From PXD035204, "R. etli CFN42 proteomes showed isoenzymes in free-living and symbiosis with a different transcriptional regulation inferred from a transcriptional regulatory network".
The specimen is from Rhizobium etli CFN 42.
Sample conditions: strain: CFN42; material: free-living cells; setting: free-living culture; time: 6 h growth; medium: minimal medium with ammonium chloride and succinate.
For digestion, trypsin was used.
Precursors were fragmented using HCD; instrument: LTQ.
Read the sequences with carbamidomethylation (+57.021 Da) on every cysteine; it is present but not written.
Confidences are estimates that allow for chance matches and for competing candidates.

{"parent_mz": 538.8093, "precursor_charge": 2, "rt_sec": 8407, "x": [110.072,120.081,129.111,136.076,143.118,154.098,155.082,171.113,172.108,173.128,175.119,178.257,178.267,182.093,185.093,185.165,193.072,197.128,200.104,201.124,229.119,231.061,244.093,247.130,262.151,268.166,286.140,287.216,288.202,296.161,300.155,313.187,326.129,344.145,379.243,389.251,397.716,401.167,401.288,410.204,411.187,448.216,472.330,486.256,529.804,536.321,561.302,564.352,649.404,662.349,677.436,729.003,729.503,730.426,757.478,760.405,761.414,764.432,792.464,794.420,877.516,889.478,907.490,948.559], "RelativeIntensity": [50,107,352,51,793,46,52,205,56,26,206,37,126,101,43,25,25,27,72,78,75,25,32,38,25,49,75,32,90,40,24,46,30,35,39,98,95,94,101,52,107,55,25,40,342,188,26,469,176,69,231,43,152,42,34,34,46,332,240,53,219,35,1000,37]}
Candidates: {"QAIDLFTLR": "99%"}
Chemical formula: C49H81N13O14
Precursor error: +1.3 ppm
Share of listed intensity explained: 30%
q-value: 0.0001
Protein's organism: Rhizobium etli
Measured neutral mass: 1075.604 Da
Order taken from the database: none
Assignments: imm F at 120.081; a2 at 172.108; y1 at 175.119; b2-H2O at 182.093; b2 at 200.104; y2 at 288.202; b3-NH3 at 296.161; AID internal at 300.155; b3 at 313.187; y3 at 389.251; b4-H2O at 410.204; b4-NH3 at 411.187; prec-H2O++ at 529.804; y4 at 536.321; y5 at 649.404; y6 at 764.432; y7 at 877.516; y8 at 948.559
Likely also present: GIDDIYLLR (2+, m/z 539.30): b2 at 171.113; b3 at 286.140; b4 at 401.167; y3 at 401.288; y4 at 564.352; y5 at 677.436; y6 at 792.464; y7 at 907.490